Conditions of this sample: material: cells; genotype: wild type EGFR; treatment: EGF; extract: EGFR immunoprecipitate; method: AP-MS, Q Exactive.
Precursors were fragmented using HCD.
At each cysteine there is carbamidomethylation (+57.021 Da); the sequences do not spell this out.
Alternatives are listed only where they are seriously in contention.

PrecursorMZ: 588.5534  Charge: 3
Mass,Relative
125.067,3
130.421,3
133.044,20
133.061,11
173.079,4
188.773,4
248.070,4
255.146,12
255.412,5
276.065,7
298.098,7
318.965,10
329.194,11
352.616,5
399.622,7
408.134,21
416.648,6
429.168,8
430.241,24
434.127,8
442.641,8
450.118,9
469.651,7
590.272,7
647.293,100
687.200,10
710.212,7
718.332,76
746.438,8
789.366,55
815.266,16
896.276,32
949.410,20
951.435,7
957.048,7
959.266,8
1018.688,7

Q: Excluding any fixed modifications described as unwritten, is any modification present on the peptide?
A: Modifications to report: none.

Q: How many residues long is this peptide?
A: Residue count: 15.

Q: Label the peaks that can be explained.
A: 647.293 = y6+; 718.332 = y7+; 789.366 = y8+; 430.241 = y4+; 408.134 = b6++; 133.044 = immonium C(cam); 949.410 = y9+; 815.266 = b6+; 255.146 = y2-NH3+; 329.194 = y3+; 687.200 = b5+; 276.065 = b2+; 399.622 = b6-NH3++; 298.098 = int. CH; 590.272 = y5+; 248.070 = a2+

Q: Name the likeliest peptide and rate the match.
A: DCCHNQCAAGCTGPR
ID confidence: 0.99
Alternatives: none in contention

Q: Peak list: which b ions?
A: b2, b5 and b6.

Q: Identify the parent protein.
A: Epidermal growth factor receptor (EGFR, P00533), residues 230 to 244.

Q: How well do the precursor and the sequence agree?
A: Since the calculated m/z is 588.5537, the error works out to -0.5 ppm.

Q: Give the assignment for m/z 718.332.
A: The ion observed at m/z 718.332 is y7+. It represents the last 7 residues (AGCTGPR), charge 1+.